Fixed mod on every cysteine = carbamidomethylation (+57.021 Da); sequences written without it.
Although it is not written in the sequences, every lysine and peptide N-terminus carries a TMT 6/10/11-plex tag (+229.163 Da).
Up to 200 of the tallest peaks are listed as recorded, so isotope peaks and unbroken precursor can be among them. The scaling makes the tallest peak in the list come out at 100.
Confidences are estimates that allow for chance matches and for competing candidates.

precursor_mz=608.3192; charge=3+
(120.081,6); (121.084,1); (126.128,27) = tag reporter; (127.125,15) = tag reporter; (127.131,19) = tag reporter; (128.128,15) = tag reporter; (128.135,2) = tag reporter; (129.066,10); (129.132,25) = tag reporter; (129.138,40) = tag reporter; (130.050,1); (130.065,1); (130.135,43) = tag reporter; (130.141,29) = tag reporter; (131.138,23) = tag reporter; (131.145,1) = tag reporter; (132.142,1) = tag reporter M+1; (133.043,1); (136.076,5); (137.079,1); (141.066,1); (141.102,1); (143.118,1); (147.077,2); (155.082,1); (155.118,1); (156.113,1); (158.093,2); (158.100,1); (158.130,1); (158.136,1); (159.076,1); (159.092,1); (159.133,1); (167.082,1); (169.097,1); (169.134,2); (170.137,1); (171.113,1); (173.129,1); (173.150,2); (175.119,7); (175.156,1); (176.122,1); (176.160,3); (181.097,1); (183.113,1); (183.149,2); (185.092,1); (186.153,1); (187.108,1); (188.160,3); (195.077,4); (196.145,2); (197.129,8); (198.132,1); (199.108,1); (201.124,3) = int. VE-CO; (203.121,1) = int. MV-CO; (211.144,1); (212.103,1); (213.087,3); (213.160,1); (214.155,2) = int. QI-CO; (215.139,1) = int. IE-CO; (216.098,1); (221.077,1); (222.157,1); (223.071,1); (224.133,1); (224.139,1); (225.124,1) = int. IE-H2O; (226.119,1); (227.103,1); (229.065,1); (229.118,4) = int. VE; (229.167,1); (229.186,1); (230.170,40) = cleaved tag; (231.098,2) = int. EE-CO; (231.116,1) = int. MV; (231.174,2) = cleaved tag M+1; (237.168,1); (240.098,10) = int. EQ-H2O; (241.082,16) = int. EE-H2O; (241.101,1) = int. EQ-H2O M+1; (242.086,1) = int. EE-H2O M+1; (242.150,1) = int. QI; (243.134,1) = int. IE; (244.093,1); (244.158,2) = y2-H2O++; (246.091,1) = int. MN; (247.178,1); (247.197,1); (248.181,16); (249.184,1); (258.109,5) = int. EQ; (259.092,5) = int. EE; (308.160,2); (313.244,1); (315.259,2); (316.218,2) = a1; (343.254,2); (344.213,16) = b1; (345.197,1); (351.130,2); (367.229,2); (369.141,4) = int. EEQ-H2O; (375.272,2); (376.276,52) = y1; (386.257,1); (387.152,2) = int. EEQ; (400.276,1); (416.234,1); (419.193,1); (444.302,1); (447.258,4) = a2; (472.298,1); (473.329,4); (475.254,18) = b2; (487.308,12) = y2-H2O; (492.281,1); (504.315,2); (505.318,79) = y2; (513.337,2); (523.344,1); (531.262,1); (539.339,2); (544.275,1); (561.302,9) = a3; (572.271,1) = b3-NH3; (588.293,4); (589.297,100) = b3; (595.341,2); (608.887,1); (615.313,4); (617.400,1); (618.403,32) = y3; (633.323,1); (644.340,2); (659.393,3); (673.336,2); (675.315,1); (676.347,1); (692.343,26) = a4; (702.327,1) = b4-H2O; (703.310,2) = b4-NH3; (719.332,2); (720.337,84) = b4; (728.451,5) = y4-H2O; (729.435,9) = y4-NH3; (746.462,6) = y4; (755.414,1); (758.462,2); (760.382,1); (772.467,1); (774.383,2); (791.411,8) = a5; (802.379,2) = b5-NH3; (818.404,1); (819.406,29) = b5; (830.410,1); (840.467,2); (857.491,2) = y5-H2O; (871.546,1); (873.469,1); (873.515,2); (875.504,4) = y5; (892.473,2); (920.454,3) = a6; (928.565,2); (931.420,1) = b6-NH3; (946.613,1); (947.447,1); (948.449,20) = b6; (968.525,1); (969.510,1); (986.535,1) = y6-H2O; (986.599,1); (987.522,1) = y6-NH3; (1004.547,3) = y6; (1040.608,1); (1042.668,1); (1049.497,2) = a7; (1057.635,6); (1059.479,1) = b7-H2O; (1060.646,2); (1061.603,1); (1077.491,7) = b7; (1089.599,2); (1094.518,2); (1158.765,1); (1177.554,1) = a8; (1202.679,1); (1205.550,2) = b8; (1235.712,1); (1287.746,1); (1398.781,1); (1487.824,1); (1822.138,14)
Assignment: NMNMVEEQIEK
Posterior probability: 0.99
Molecular formula: C71[13C]8H133N17[15N]2O25S2; Monoisotopic mass: 1821.9371 Da; Precursor error: -0.7 ppm; Bonds covered: 10 of 10; Measured neutral mass: 1821.936 Da; Peptide ends: one end was not made by the enzyme; Stretches of unproven order: none

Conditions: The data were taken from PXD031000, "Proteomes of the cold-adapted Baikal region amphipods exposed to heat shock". Sample conditions: organism: Eulimnogammarus cyaneus; material: whole body; mixed conditions: heat shock (24.6 °C, 24 h), control 6 °C before and after exposition, pooled reference. Digested with trypsin. The experiment used Q Exactive as its mass spectrometer. The peak lists were processed by MaxQuant, which moves fragments of known charge to their 1+ m/z.